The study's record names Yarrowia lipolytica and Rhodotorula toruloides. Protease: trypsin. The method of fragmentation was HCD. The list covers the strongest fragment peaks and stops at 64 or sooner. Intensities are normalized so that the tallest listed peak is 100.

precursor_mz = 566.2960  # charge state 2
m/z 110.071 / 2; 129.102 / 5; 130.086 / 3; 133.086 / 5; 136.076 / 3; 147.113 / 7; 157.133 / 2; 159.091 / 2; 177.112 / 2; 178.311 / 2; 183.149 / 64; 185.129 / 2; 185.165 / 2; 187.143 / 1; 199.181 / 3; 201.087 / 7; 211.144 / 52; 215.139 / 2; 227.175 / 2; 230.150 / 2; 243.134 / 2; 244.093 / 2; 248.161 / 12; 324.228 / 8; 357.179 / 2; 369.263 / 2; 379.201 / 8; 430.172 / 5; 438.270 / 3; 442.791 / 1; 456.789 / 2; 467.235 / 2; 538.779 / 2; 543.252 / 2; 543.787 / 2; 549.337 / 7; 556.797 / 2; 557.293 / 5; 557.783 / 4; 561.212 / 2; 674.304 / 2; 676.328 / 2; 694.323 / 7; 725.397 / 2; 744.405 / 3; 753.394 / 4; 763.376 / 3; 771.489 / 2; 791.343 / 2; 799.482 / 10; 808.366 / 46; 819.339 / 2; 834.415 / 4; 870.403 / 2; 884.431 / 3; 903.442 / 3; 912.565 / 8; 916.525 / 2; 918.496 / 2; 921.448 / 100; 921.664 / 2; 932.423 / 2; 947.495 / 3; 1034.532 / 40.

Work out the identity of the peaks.
147.113 = y1; 248.161 = y2; 379.201 = y3; 694.323 = y5; 808.366 = y6; 921.448 = y7; 1034.532 = y8; 211.144 = b2; 324.228 = b3; 438.270 = b4; 753.394 = b6; 884.431 = b7; 129.102 = y1-H2O; 130.086 = y1-NH3; 230.150 = y2-H2O; 791.343 = y6-NH3; 903.442 = y7-H2O; 183.149 = a2; 725.397 = a6; 557.293 = p-H2O++; 557.783 = p-NH3++; 199.181 = internal-LI-CO; 227.175 = internal-LI; 244.093 = internal-NE; 357.179 = internal-INE; 430.172 = internal-NEW; 543.252 = internal-INEW; 561.212 = internal-NEWM; 159.091 = immonium W

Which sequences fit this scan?
PLINEWMTK
Confidence: firm, 99%
Close rivals: none

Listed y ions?
y1, y2, y3, y5, y6, y7 and y8.

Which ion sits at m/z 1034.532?
mz=1034.532; ion=y8; description=the last 8 residues (LINEWMTK), charge 1+

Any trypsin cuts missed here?
No.